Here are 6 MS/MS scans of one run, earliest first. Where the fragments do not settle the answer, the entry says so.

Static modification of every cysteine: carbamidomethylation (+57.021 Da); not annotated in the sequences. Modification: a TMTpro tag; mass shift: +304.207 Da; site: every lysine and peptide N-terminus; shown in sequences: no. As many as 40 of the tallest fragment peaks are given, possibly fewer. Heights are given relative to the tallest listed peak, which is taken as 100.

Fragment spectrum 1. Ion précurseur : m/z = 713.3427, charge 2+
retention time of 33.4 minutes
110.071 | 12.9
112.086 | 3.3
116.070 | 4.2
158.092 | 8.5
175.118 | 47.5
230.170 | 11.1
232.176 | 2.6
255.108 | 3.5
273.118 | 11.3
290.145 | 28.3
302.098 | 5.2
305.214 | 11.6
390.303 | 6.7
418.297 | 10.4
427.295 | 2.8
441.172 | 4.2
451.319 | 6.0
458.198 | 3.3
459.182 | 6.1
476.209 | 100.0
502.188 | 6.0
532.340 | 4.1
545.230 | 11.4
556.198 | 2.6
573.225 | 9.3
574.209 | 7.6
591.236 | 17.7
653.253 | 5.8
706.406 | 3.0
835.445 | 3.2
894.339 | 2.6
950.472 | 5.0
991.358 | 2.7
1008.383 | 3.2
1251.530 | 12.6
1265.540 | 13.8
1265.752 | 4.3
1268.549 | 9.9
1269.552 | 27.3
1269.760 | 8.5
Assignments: [(175.118, "y1 +R"), (290.145, "y2 +D"), (476.209, "y4 +GE"), (591.236, "y5 +N[Deamidated]"), (894.339, "y8 +SSE"), (1008.383, "y9 +N"), (418.297, "b1 +L"), (532.340, "b2 +N"), (706.406, "b4 +SS"), (835.445, "b5 +E"), (950.472, "b6 +N[Deamidated]"), (158.092, "y1-NH3"), (273.118, "y2-NH3"), (458.198, "y4-H2O"), (459.182, "y4-NH3"), (573.225, "y5-H2O"), (574.209, "y5-NH3"), (991.358, "y9-NH3"), (390.303, "a1"), (302.098, "internal EN[Deamidated]G"), (112.086, "immonium R-NH3"), (305.214, "cleaved tag")]
Ranked matches:
* LNSSEN[Deamidated]GEDR: 99%

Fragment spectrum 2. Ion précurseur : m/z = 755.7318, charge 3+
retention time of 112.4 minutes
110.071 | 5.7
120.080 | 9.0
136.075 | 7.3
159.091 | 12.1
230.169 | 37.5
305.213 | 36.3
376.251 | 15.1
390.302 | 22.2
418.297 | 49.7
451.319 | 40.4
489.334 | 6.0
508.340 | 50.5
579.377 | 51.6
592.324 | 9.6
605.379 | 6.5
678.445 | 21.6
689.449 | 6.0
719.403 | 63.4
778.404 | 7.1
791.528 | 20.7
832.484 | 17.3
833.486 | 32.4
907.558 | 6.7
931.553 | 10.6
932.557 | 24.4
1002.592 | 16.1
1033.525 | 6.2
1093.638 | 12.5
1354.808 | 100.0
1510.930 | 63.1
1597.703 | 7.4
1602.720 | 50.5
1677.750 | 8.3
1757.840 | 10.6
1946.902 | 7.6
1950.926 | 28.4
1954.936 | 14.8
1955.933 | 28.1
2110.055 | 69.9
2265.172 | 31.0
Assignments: [(451.319, "y1 +K"), (508.340, "y2 +G"), (1033.525, "y7"), (376.251, "b1 +A"), (592.324, "b3 +SE"), (778.404, "b4 +W"), (1757.840, "b13"), (2265.172, "prec"), (159.091, "immonium W"), (305.213, "cleaved tag")]
Ranked matches:
* ASEWVQQVSGLMDGK and a sodium ion in place of a proton (+21.982 Da), position not fixed by the fragments: 40%
* another sequence or form: 60%

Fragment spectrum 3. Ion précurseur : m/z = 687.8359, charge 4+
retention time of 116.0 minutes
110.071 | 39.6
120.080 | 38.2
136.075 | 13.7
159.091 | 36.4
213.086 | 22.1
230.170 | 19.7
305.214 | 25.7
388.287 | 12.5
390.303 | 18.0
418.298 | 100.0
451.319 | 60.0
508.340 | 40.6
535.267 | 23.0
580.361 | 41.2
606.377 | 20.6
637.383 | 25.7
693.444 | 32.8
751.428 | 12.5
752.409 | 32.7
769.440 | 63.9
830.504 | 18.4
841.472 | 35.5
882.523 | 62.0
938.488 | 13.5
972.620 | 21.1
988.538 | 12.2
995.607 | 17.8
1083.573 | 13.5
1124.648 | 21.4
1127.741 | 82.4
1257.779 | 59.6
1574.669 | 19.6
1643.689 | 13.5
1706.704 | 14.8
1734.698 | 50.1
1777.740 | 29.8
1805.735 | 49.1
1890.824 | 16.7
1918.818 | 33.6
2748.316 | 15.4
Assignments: [(451.319, "y1 +K"), (580.361, "y2 +E"), (693.444, "y3 +L"), (830.504, "y4 +H"), (535.267, "b2 +DD"), (1574.669, "b11"), (1734.698, "b12 +C"), (1805.735, "b13 +A"), (1918.818, "b14 +L"), (1706.704, "a12"), (1777.740, "a13"), (1890.824, "a14"), (2748.316, "prec"), (110.071, "immonium H"), (159.091, "immonium W"), (305.214, "cleaved tag")]
Ranked matches:
* DDWESGLNAMECALHLEK, carrying a sodium ion in place of a proton (+21.982 Da) at an undetermined site: 40%
* another sequence or form: 60%

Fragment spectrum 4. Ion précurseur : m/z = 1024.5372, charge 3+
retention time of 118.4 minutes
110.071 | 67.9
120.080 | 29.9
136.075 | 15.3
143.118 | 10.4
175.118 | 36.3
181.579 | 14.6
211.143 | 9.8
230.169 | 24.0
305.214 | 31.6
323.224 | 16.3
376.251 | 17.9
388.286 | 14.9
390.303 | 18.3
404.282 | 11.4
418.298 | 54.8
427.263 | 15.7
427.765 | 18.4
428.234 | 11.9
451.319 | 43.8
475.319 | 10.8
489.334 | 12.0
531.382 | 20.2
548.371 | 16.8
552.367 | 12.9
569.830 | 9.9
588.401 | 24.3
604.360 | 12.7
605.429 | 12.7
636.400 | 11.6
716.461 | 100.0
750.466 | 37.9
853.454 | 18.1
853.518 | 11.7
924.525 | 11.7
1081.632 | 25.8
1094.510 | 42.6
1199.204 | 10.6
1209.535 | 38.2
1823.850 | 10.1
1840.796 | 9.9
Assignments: [(175.118, "y1 +R"), (418.298, "b1 +L"), (531.382, "b2 +I"), (588.401, "b3 +G"), (716.461, "b4 +Q"), (853.518, "b5 +H"), (427.263, "b5^2+"), (1081.632, "b7 +LN[Deamidated]"), (569.830, "b8^2+ +G"), (390.303, "a1"), (110.071, "immonium H"), (305.214, "cleaved tag")]
Ranked matches:
* LIGQHLN[Deamidated]GLGLNQTVDLLMQESGCR: 90%

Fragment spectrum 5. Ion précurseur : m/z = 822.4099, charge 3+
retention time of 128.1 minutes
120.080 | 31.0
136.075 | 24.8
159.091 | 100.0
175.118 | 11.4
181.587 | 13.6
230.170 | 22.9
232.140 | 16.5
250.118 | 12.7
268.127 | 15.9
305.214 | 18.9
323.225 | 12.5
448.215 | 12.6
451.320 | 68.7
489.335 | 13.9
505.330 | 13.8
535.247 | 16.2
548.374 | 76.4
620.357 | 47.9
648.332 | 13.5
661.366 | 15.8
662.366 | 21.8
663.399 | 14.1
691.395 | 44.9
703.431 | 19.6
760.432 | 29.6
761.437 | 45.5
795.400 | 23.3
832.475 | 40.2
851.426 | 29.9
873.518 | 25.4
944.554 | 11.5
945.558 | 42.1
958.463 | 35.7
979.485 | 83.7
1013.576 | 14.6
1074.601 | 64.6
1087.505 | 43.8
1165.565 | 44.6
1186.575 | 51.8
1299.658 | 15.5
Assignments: [(175.118, "y1 +R"), (232.140, "y2 +G"), (448.215, "y4 +SE"), (535.247, "y5 +S"), (268.127, "y5^2+"), (648.332, "y6 +I"), (795.400, "y7 +F"), (958.463, "y8 +Y"), (1087.505, "y9 +E"), (1186.575, "y10 +V"), (1299.658, "y11 +L"), (505.330, "b2 +SL"), (620.357, "b3 +D"), (691.395, "b4 +A"), (851.426, "b5 +C"), (979.485, "b6 +Q"), (1165.565, "b7 +W"), (663.399, "a4"), (120.080, "immonium F"), (136.075, "immonium Y"), (159.091, "immonium W"), (305.214, "cleaved tag")]
Ranked matches:
* SLDACQWLVEYFISSEGR via the M+1 peak: 99%

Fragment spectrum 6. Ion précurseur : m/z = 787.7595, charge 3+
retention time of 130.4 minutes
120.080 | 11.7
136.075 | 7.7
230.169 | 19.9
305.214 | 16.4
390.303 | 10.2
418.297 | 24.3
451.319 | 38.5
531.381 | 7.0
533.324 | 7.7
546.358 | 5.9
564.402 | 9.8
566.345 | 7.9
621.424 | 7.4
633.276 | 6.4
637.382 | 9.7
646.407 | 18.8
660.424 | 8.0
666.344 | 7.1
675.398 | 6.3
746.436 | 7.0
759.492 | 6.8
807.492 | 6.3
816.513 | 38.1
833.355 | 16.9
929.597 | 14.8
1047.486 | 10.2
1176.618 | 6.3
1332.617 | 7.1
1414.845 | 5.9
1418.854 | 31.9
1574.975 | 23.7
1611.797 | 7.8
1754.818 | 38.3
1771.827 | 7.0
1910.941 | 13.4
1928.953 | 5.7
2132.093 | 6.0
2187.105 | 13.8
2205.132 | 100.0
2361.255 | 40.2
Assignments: [(451.319, "y1 +K"), (566.345, "y2 +D"), (637.382, "y3 +A"), (1176.618, "y7"), (418.297, "b1 +L"), (546.358, "b2 +Q"), (675.398, "b3 +E"), (746.436, "b4 +A"), (1611.797, "b10"), (1910.941, "b13 +LAD"), (390.303, "a1"), (2361.255, "prec"), (120.080, "immonium F"), (136.075, "immonium Y"), (305.214, "cleaved tag")]
Ranked matches:
* LQEAYYIFQELADK with a sodium ion in place of a proton (+21.982 Da) (unlocalised): 90%

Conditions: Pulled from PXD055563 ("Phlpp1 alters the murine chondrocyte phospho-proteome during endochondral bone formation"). The sample was prepared from Mus musculus. The study asks whether the phosphatases Phlpp1 and Phlpp2 regulate endochondral ossification and how their loss changes chondrocyte signaling. Chondrocytes from wild type, Phlpp1-/-, Phlpp2-/- and Phlpp1/2 double knockout mice were profiled by TMTpro-multiplexed total and phospho-proteomics, alongside transcriptomics. Sample conditions: material: chondrocytes; extract: total protein (unenriched); fraction: 11. The digesting enzyme was trypsin. Recorded on Orbitrap Fusion Lumos.